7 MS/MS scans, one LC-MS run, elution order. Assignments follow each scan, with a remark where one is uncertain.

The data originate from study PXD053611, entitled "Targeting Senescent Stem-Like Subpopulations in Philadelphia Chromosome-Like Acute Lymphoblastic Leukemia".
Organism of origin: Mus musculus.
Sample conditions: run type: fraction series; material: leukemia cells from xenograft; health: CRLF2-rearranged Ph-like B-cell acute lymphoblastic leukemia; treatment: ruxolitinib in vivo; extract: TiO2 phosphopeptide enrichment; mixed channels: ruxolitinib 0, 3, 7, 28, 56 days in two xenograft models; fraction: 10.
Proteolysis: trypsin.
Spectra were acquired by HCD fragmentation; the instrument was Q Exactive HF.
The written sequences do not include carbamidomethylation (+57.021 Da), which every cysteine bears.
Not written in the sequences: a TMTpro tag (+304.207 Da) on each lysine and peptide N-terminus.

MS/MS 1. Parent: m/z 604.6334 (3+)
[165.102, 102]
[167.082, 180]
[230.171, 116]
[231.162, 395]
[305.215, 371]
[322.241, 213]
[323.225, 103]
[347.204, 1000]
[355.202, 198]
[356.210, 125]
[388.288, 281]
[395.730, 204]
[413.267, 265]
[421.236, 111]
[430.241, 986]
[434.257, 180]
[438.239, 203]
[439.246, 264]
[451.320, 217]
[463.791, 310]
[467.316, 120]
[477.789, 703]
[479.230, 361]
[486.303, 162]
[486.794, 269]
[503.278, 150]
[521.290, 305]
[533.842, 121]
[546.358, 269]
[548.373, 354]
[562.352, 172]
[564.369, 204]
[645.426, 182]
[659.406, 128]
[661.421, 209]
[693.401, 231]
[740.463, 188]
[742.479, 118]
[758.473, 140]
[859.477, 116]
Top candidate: RYNY[Phospho]TT[Phospho]PK at M+1
Probability: 20%
Other candidates: RYNYT[Phospho]T[Phospho]PK at M+1 (5%); other (75%)
Observed mass: 1810.878 Da (M+1 peak)
Assignments (best match):
  451.320 y_1+
  548.373 y_2+
  231.162 b_1++
  305.215 intact tag

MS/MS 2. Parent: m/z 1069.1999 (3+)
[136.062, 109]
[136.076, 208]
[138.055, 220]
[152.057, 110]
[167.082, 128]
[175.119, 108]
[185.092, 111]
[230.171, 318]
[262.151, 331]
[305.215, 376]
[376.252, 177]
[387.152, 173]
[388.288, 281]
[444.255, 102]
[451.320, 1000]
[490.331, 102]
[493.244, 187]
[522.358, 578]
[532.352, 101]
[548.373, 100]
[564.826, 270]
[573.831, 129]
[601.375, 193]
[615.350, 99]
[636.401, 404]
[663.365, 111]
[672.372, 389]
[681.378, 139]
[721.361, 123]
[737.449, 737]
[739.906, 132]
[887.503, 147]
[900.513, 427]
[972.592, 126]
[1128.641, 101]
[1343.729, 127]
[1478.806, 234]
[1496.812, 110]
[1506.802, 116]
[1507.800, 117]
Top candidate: ARS[Phospho]SAQLQTNYPSSDNSLYTNAK at M+1
Probability: 80%
Other candidates: ARSS[Phospho]AQLQTNYPSSDNSLYTNAK at M+1 (20%)
Observed mass: 3204.578 Da (M+1 peak)
Assignments (best match):
  451.320 y_1+
  522.358 y_2+
  636.401 y_3+
  737.449 y_4+
  900.513 y_5+
  376.252 b_1+
  532.352 b_2+
  493.244 b_6++
  721.361 b_10++
  601.375 b_3-H3PO4+
  887.503 b_6-H3PO4+
  444.255 b_6-H3PO4++
  1128.641 b_8-H3PO4+
  564.826 b_8-H3PO4++
  615.350 b_9-H3PO4++
  1343.729 b_10-H3PO4+
  672.372 b_10-H3PO4++
  1506.802 b_11-H3PO4+
  167.082 internal PS-H2O
  185.092 internal PS
  387.152 internal PSSD
  136.076 Y immonium
  305.215 intact tag
  1507.800 b_11-H3PO4+ isotope

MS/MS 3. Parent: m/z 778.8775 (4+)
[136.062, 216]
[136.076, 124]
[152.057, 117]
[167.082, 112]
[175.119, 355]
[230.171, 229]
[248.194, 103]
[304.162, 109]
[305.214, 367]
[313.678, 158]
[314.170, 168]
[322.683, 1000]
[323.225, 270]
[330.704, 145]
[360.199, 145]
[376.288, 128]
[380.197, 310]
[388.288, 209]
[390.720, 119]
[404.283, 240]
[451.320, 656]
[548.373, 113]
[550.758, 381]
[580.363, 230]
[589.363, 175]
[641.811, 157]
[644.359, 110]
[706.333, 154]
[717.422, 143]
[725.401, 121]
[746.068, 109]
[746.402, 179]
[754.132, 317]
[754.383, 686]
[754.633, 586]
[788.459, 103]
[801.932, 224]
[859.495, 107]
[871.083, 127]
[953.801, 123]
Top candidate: VGAGAGAAPFREVDEIS[Phospho]PEDDQRANR at M+1
Probability: 90%
Mods: phosphorylation on S17
Calculated monoisotopic mass: 3110.4743 Da
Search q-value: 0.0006
Observed mass: 3111.481 Da (M+1 peak)
Residues the ladder does not order: G2-G4, A5-G6, P9-D14, E15-S17, P18-D20, Q22-R23, A24-N25
Assignments:
  175.119 y_1+
  360.199 y_3+
  644.359 y_5+
  322.683 y_5++
  380.197 y_6++
  550.758 y_9++
  404.283 b_1+
  589.363 b_4+
  717.422 b_6+
  788.459 b_7+
  859.495 b_8+
  801.932 b_14++
  314.170 y_5-NH3++
  641.811 y_11-H3PO4++
  706.333 y_12-H3PO4++
  376.288 a_1+
  754.132 parent-H3PO4++++
  305.214 intact tag
  754.383 parent-H3PO4++++ isotope
  754.633 parent-H3PO4++++ 2nd isotope

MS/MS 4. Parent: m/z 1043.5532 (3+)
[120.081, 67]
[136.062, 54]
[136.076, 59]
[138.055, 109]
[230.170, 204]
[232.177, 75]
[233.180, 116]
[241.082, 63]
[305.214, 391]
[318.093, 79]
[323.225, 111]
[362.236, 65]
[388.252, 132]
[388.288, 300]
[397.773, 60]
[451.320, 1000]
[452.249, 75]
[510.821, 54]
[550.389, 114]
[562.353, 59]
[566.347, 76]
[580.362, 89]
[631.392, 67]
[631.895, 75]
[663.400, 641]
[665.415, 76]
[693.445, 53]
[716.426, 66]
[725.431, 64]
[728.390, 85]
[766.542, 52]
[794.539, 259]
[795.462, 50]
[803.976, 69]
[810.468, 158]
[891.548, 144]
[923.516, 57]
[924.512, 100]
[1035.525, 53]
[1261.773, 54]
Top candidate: GKPELQSS[Phospho]ASQQM[Oxidation]LNFPEK at M+1
Probability: 30%
Other candidates: GKPELQSSAS[Phospho]QQM[Oxidation]LNFPEK at M+1 (20%); GKPELQS[Phospho]SASQQM[Oxidation]LNFPEK at M+1 (20%); other (30%)
Observed mass: 3127.638 Da (M+1 peak)
Assignments (best match):
  451.320 y_1+
  580.362 y_2+
  362.236 b_1+
  794.539 b_2+
  397.773 b_2++
  510.821 b_4++
  1261.773 b_6+
  631.392 b_6++
  562.353 y_2-H2O+
  766.542 a_2+
  120.081 F immonium
  305.214 intact tag
  631.895 b_6++ isotope

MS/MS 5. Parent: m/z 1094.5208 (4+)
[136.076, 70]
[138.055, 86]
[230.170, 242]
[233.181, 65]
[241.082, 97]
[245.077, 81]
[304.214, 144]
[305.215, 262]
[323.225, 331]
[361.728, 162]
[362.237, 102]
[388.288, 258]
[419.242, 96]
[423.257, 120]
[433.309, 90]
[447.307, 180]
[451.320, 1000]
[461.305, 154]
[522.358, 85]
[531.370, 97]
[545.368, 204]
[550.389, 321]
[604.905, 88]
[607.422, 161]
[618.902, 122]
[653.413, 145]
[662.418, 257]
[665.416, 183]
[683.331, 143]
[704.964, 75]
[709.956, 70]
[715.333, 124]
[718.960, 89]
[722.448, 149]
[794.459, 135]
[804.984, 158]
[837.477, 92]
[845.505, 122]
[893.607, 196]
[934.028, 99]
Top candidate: GVKPVFSIGDEEEYDTDEIDSS[Phospho]SM[Oxidation]SDDDRK at M+1
Probability: 25%
Other candidates: GVKPVFSIGDEEEYDTDEIDS[Phospho]SSM[Oxidation]SDDDRK at M+1 (20%); GVKPVFSIGDEEEYDTDEIDSSS[Phospho]M[Oxidation]SDDDRK at M+1 (15%); GVKPVFSIGDEEEYDTDEIDSSSM[Oxidation]S[Phospho]DDDRK at M+1 (15%); other (25%)
Observed mass: 4374.054 Da (M+1 peak)
Assignments (best match):
  451.320 y_1+
  607.422 y_2+
  304.214 y_2++
  722.448 y_3+
  361.728 y_3++
  837.477 y_4+
  419.242 y_4++
  362.237 b_1+
  461.305 b_2+
  893.607 b_3+
  447.307 b_3++
  545.368 b_5++
  618.902 b_6++
  662.418 b_7++
  718.960 b_8++
  804.984 b_10++
  934.028 b_12++
  715.333 y_10-H3PO4++
  653.413 b_7-H2O++
  709.956 b_8-H2O++
  433.309 a_2+
  245.077 internal DE
  136.076 Y immonium
  305.215 intact tag

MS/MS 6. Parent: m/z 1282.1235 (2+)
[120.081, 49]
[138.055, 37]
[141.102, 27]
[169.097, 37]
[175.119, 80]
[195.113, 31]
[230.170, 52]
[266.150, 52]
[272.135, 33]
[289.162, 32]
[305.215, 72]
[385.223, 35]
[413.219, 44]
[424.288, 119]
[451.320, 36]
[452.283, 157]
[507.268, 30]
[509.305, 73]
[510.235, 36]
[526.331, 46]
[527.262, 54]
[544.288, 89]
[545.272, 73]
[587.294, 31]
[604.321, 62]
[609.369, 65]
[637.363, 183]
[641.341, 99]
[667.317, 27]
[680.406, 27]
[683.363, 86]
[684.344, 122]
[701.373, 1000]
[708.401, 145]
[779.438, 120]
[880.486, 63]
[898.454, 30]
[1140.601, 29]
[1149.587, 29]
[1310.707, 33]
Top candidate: FGQAATM[Oxidation]EGIGAIGGT[Phospho]PPAFNR
Probability: 99%
Mods: oxidation on M7 and phosphorylation on T16
Calculated monoisotopic mass: 2562.2263 Da
Precursor mass error: +2.4 ppm
Observed mass: 2562.232 Da
Residues the ladder does not order: M7-T16, A19-F20
Assignments:
  175.119 y_1+
  289.162 y_2+
  507.268 y_4+
  604.321 y_5+
  701.373 y_6+
  452.283 b_1+
  509.305 b_2+
  637.363 b_3+
  708.401 b_4+
  779.438 b_5+
  880.486 b_6+
  272.135 y_2-NH3+
  587.294 y_5-NH3+
  684.344 y_6-NH3+
  898.454 y_9-H3PO4+
  667.317 y_13-NH3++
  1149.587 b_9-CH4SO+
  424.288 a_1+
  609.369 a_3+
  680.406 a_4+
  141.102 internal PA-CO
  169.097 internal PA
  195.113 internal PP
  266.150 internal PPA
  413.219 internal PPAF
  527.262 internal PPAFN
  120.081 F immonium
  305.215 intact tag

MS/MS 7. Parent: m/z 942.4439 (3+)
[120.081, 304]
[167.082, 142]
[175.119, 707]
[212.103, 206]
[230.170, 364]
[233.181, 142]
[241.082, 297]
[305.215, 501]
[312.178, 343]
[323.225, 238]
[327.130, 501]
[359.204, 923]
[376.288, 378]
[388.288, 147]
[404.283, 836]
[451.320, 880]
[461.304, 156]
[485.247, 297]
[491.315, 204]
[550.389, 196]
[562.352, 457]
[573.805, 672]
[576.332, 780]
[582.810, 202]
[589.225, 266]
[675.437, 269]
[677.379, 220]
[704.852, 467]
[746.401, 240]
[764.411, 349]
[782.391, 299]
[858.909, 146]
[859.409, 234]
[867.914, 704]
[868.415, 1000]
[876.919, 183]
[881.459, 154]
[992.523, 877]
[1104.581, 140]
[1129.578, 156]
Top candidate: VGDTSLDPNDFDFTVTGRGS[Phospho]PSR at M+1
Probability: 95%
Mods: phosphorylation on S20
Calculated monoisotopic mass: 2823.3037 Da
Observed mass: 2824.310 Da (M+1 peak)
Residues the ladder does not order: L6-D7, P8-S20, P21-S22
Assignments:
  175.119 y_1+
  359.204 y_3+
  404.283 b_1+
  461.304 b_2+
  576.332 b_3+
  677.379 b_4+
  764.411 b_5+
  992.523 b_7+
  485.247 y_5-H3PO4+
  573.805 y_11-H3PO4++
  704.852 y_13-H3PO4++
  867.914 y_16-H3PO4++
  746.401 b_5-H2O+
  376.288 a_1+
  212.103 internal PN
  327.130 internal DPN
  589.225 internal PNDFD
  120.081 F immonium
  305.215 intact tag
  868.415 y_16-H3PO4++ isotope